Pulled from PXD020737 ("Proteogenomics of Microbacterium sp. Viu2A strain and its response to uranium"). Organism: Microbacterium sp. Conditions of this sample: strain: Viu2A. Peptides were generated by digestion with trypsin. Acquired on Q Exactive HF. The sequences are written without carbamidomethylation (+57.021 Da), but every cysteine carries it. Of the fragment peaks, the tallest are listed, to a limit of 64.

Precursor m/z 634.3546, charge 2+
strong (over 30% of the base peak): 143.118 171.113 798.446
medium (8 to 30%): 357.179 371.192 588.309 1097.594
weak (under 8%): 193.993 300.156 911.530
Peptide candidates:
1. AVADLPLGSTAPR (strong, 90%)
Mods: none
Elemental formula: C55H94N16O18
Calculated mass: 1266.6932 Da
Share of listed intensity explained: 95%
Bonds covered: 4 of 12
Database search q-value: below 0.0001
Fragment assignments: 798.446 [y8], 171.113 [b2], 143.118 [a2], 357.179 [b4], 1097.594 [y11], 588.309 [y6], 911.530 [y9], 300.156 [internal ADL]